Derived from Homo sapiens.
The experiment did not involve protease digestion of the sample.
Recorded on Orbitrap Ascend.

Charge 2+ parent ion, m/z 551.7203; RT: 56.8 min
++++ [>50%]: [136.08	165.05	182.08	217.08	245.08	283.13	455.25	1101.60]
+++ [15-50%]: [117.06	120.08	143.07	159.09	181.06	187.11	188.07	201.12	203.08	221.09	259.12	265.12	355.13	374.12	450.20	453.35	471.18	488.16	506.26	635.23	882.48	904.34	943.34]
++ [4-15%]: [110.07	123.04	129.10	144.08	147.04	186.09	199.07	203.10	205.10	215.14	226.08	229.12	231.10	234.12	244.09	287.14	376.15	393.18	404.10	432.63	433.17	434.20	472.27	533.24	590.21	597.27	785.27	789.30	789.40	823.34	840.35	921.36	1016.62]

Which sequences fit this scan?
DEENFGQTY
How sure: 99%
Alternative assignments: none in contention

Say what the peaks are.
182.08 y1
283.13 y2
245.08 b2
374.12 b3
488.16 b4
635.23 b5
921.36 b8
265.12 y2-H2O
393.18 y3-H2O
450.20 y4-H2O
597.27 y5-H2O
840.35 y7-H2O
904.34 b8-NH3
217.08 a2
287.14 int GQT
434.20 int FGQT
120.08 immonium F
136.08 immonium Y

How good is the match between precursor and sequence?
Error +0.9 ppm vs. calculated m/z 551.7198.